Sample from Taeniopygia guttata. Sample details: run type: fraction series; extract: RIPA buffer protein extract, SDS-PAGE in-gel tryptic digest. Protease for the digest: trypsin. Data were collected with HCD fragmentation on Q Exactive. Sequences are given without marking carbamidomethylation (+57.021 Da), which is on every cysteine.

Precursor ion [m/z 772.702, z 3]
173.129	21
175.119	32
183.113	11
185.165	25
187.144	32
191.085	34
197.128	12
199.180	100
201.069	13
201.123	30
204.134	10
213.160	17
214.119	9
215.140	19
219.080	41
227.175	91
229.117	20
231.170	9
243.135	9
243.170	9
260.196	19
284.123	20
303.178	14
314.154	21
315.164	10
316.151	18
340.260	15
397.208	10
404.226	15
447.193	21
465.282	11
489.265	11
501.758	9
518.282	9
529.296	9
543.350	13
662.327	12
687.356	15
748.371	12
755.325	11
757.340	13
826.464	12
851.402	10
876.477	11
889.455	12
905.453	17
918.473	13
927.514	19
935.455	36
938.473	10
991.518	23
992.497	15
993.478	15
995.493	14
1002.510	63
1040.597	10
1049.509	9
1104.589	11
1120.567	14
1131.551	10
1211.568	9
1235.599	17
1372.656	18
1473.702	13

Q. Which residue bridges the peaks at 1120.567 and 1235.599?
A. With a residue mass of 115.027, aspartate (D) matches the gap of 115.032.

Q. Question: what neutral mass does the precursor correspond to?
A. First m/z − 1.00728, then × 3: 2315.084 Da.

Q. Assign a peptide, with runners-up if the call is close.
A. MSLDPADLTHDTTGLTEEELK - 99%

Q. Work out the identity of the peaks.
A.
260.196	y2 +LK
518.282	y4 +EE
748.371	y6 +TE
918.473	y8 +GL
1120.567	y10 +TT
1235.599	y11 +D
1372.656	y12 +H
1473.702	y13 +T
851.402	y15++ +DL
935.455	y17++ +PA
1049.509	y19++ +LD
219.080	b2 +MS
447.193	b4 +LD
243.170	y2-NH3
315.164	y5-H2O++
501.758	y9-NH3++
201.069	b2-H2O
314.154	b3-H2O
191.085	a2
284.123	internal DPA
316.151	internal SLD
397.208	internal LDPA

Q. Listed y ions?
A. y2, y4, y6, y8, y10, y11, y12, y13, y15, y17 and y19.

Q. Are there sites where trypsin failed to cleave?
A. No missed cleavages.

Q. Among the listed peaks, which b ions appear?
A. b2 and b4.